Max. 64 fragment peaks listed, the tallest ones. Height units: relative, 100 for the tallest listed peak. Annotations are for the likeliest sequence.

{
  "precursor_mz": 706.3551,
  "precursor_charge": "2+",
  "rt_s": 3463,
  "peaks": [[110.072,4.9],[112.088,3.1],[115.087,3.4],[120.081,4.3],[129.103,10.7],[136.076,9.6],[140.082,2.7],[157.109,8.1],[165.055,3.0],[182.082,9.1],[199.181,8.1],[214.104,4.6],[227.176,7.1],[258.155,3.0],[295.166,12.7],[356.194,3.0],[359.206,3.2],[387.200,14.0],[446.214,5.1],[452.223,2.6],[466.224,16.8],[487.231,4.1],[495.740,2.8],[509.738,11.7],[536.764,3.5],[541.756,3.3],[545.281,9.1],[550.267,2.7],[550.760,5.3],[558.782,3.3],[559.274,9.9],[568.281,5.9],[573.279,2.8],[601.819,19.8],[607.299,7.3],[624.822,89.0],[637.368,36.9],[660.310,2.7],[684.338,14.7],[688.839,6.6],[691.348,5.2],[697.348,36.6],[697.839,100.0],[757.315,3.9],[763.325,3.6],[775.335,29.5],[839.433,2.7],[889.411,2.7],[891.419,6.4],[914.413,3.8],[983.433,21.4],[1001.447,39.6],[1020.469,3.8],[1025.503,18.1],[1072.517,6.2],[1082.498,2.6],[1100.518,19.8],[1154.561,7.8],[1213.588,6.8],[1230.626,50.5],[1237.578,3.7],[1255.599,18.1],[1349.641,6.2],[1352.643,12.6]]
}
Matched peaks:
| m/z | ion |
|---|---|
| 182.082 | y1 +Y |
| 295.166 | y2 +L |
| 637.368 | y5 +RSV |
| 839.433 | y7 +SD |
| 1025.503 | y8 +W |
| 1154.561 | y9 +E |
| 1255.599 | y10 +T |
| 258.155 | b2 +RT |
| 387.200 | b3 +E |
| 573.279 | b4 +W |
| 660.310 | b5 +S |
| 775.335 | b6 +D |
| 466.224 | b7 2+ +R |
| 509.738 | b8 2+ +S |
| 559.274 | b9 2+ +V |
| 1230.626 | b10 +L |
| 1237.578 | y10-H2O |
| 914.413 | b7-NH3 |
| 1001.447 | b8-NH3 |
| 1100.518 | b9-NH3 |
| 550.267 | b9-H2O 2+ |
| 550.760 | b9-NH3 2+ |
| 1213.588 | b10-NH3 |
| 607.299 | b10-NH3 2+ |
| 359.206 | a3 |
| 545.281 | a4 |
| 697.348 | parent-H2O 2+ |
| 697.839 | parent-NH3 2+ |
| 112.088 | imm R-NH3 |
| 136.076 | imm Y |
Potential peptides:
1. RTEWSDRSVLY - high, 99%
Mods: none; Molecular formula: C62H94N18O20; Precursor error: +4.6 ppm; Share of listed intensity explained: 63%; Protein match: PX domain-containing protein 1 (PXDC1, Q5TGL8); Neutral mass: 1410.696 Da; Stretches of unproven order: none

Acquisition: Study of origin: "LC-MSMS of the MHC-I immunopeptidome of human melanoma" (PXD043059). Sample species: Homo sapiens. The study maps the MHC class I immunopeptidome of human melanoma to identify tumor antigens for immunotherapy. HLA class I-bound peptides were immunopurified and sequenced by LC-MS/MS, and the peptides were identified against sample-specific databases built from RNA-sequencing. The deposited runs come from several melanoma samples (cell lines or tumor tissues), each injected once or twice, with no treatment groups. Enzyme: none (no digestion step). Data were collected on orbitrap.